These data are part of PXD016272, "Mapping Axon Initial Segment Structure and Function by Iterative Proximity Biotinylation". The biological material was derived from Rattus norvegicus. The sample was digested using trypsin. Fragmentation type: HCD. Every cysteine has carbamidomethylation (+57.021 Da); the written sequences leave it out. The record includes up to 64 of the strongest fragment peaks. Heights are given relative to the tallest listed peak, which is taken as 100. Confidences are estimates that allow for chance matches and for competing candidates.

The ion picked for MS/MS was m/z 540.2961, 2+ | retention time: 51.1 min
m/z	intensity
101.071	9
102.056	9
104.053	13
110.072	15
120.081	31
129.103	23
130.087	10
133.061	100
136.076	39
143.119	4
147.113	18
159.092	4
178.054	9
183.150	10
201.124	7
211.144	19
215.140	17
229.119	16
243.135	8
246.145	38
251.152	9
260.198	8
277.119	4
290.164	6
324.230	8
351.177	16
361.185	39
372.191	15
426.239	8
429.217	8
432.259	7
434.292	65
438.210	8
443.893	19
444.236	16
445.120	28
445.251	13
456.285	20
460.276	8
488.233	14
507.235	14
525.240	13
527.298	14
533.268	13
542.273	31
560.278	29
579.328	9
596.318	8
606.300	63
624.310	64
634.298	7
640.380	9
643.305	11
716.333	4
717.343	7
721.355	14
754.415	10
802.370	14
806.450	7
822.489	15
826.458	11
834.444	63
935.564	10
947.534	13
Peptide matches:
1. NVHSSVPLLN	secure
Elemental formula: C47H78N14O15; Intensity explained: 47%; Bonds covered: 7 of 9; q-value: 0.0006; Protein match: Acetyl-CoA carboxylase 1 (Acaca, P11497); Organism: Rattus norvegicus; Specificity: one end was not made by the enzyme
Interpreted peaks: 133.06 (y1), 246.15 (y2), 456.29 (y4), 351.18 (b3), 438.21 (b4), 525.24 (b5), 624.31 (b6), 721.36 (b7), 361.19 (b7++), 834.44 (b8), 947.53 (b9), 229.12 (y2-NH3), 507.24 (b5-H2O), 606.30 (b6-H2O), 596.32 (a6), 806.45 (a8), 183.15 (int. PL-CO), 211.14 (int. PL), 324.23 (int. PLL), 110.07 (Imm-H)